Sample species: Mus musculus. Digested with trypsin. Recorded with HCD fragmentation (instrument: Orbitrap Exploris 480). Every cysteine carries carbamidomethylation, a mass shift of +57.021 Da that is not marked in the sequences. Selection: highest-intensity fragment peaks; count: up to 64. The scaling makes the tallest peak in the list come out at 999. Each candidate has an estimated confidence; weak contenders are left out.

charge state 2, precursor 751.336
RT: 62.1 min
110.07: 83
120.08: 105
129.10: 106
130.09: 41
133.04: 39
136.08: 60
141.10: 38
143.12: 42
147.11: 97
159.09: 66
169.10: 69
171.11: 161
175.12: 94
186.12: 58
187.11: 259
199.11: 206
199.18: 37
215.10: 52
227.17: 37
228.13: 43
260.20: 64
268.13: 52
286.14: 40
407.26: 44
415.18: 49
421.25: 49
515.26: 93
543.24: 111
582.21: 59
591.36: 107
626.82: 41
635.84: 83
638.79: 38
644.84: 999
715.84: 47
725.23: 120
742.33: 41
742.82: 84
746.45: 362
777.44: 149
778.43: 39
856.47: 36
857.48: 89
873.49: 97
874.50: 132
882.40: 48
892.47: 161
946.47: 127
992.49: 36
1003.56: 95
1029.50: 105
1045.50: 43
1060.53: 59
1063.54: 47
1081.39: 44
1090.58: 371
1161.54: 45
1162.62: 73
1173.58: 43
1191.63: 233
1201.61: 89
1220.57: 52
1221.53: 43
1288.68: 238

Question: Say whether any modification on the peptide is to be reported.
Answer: Yes. To report: cyclisation to pyroglutamate on the N-terminus.

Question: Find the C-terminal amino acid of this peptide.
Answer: Arginine, symbol R.

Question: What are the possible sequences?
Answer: (pyro)-QNCSHDWGIFVR [0.99]

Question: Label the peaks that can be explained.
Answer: [(110.07, "imm. H"), (120.08, "imm. F"), (133.04, "imm. C(cam)"), (159.09, "imm. W"), (175.12, "y1"), (421.25, "y3"), (515.26, "y8++"), (591.36, "y5"), (638.79, "y10++"), (725.23, "b6"), (742.33, "precursor-H2O++"), (742.82, "precursor-NH3++"), (777.44, "y6"), (892.47, "y7"), (1081.39, "b9")]
Further peaks fit a co-eluting peptide: DVPTSEQPELFLK (2+, m/z 751.89): y1 147.11, b2 215.10, y2 260.20, y3 407.26, y6 746.45, y7 874.50, y9 1090.58, y10 1191.63, y11 1288.68